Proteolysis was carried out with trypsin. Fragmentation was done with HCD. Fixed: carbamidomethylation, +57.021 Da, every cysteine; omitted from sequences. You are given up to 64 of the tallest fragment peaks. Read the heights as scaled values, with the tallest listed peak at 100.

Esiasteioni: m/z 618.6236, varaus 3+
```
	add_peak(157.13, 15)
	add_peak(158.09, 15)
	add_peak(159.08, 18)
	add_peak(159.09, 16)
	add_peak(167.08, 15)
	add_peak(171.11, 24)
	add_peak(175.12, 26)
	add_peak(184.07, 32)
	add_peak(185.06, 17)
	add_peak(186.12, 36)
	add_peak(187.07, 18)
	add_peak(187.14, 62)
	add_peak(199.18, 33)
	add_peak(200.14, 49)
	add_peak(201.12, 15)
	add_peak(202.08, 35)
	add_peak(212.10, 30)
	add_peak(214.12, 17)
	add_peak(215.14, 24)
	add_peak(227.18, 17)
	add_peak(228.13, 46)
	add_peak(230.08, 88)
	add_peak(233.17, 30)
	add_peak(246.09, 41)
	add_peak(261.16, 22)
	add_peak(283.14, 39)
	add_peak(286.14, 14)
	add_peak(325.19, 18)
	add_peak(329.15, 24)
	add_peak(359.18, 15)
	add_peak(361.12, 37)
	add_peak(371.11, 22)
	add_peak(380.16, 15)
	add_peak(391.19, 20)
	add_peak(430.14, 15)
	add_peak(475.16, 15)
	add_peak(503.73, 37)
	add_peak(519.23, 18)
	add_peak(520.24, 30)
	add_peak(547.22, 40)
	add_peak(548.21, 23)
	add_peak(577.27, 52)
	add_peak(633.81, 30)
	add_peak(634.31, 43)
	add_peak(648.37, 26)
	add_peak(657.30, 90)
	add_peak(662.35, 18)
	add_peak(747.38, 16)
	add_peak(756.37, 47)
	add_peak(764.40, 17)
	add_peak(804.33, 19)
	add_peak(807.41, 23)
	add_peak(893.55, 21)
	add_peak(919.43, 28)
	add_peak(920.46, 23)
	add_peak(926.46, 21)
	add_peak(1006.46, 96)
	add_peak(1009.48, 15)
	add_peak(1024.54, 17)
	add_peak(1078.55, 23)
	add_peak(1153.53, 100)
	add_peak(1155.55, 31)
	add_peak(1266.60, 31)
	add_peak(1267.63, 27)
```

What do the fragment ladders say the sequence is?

The precursor, m/z 618.6236 with charge state 3+, has neutral mass 1852.849 Da.

Reading from the C-terminal end, the y series starts at water plus a proton (19.018):
y1 175.12: +156.10 = R
y3 391.19: +216.07 = a gap, perhaps D + T, or E + S
y4 520.24: +129.05 = E
y5 657.30: +137.06 = H
y6 756.37: +99.07 = V
y7 919.43: +163.06 = Y
y8 1006.46: +87.03 = S
y9 1153.53: +147.07 = F
y10 1266.60: +113.07 = L/I
Whole peptide (MH+) minus the last y ion: 587.26 = a stretch of undetermined residues

b-ion ladder, read starting at the N-terminus, from a single proton (1.007):
b2 230.08: +229.07 = a gap, perhaps D + N
b3 361.12: +131.04 = M
b4 475.16: +114.04 = N

Joining the ladders at b 475.16 and y 1266.60: 113.10 = L/I

Result: [229.07]MNLLFSYVHE[216.07]R, incomplete where a mass is shown. L is written for L/I.

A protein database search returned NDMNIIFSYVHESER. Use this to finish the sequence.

Gap 229.07 -> ND (229.070)
Gap 216.07 -> SE (216.075)
Its calculated mass is 1852.841 Da, and the precursor gives 1852.849.

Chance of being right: 0.99
Peak labels: 175.12 -> y1 | 391.19 -> y3 | 520.24 -> y4 | 657.30 -> y5 | 329.15 -> y5++ | 756.37 -> y6 | 919.43 -> y7 | 1006.46 -> y8 | 503.73 -> y8++ | 1153.53 -> y9 | 577.27 -> y9++ | 1266.60 -> y10 | 633.81 -> y10++ | 747.38 -> y12++ | 230.08 -> b2 | 361.12 -> b3 | 475.16 -> b4 | 158.09 -> y1-NH3 | 202.08 -> a2 | 199.18 -> II-CO internal | 200.14 -> NI-CO internal | 227.18 -> II internal | 228.13 -> NI internal | 233.17 -> IF-CO internal | 246.09 -> MN internal | 261.16 -> IF internal | 359.18 -> MNI internal | 634.31 -> y10++ 13C